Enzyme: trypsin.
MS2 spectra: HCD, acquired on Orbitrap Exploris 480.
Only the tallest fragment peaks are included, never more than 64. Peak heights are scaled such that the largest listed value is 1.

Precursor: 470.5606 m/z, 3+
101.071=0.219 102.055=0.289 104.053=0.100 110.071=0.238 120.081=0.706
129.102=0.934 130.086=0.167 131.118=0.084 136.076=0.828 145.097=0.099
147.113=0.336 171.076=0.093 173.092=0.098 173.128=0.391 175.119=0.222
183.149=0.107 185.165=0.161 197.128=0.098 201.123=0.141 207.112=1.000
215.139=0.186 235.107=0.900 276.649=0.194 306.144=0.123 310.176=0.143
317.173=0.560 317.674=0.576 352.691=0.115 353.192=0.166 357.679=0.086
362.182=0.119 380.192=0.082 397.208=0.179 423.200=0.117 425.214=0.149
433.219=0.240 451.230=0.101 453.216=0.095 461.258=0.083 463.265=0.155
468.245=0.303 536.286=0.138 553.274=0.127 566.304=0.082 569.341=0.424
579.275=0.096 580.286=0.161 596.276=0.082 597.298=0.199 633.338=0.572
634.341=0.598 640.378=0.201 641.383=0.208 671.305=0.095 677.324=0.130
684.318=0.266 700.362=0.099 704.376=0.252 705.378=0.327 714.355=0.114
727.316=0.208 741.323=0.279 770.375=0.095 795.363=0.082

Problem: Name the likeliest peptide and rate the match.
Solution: EIHAFQSEASYK
Probability correct: 99%
Lower-ranked matches: none

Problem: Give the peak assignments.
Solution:
y1	147.113
y2	310.176
y3	397.208
y4	468.245
y6	684.318
b3	380.192
b4	451.230
y1-H2O	129.102
y1-NH3	130.086
y5-H2O	579.275
b3-H2O	362.182
b4-H2O	433.219
b5-H2O	580.286
a1	102.055
a2	215.139
imm(Q)	101.071
imm(H)	110.071
imm(F)	120.081
imm(Y)	136.076

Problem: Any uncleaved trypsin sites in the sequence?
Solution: Missed cleavages: none.